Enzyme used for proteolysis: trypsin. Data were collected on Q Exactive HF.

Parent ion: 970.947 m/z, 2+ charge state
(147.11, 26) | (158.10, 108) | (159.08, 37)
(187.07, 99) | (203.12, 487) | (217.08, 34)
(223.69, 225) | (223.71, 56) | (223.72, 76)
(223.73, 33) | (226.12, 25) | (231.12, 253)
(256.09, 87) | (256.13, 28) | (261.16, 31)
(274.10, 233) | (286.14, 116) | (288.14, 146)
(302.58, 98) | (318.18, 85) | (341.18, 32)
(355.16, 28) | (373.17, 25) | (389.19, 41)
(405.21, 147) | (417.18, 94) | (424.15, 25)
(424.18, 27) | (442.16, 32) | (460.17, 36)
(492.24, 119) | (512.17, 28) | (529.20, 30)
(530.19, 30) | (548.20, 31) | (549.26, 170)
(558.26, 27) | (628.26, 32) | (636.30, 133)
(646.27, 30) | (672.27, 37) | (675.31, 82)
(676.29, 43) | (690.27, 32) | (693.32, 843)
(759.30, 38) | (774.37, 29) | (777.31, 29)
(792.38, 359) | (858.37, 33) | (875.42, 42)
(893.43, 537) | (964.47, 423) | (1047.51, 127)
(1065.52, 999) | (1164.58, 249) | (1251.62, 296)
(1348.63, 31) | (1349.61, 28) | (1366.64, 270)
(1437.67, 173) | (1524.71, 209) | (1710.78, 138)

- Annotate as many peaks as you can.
  y1 = 147.11, y2 = 261.16, y3 = 318.18, y4 = 405.21, y5 = 492.24, y6 = 549.26, y7 = 636.30, y8 = 693.32, y9 = 792.38, y10 = 893.43, y11 = 964.47, y12 = 1065.52, y13 = 1164.58, y14 = 1251.62, y15 = 1366.64, y16 = 1437.67, y17 = 1524.71, y19 = 1710.78, b2 = 231.12, b3 = 288.14, b4 = 417.18, b7 = 690.27, b8 = 777.31, y8-H2O = 675.31, y8-NH3 = 676.29, y9-H2O = 774.37, y10-H2O = 875.42, y12-H2O = 1047.51, y15-H2O = 1348.63, y15-NH3 = 1349.61, b7-H2O = 672.27, b8-H2O = 759.30, b9-H2O = 858.37, a2 = 203.12, a4 = 389.19, int. SA = 159.08, int. GE = 187.07, int. ES = 217.08, int. GES-H2O = 256.09, int. GES = 274.10, int. VGE = 286.14, int. VGES = 373.17

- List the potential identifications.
  MVGESADSVTATVGSGSSGNK
Posterior probability: 99%

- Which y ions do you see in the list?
  y1, y2, y3, y4, y5, y6, y7, y8, y9, y10, y11, y12, y13, y14, y15, y16, y17 and y19.

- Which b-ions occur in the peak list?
  b2, b3, b4, b7 and b8.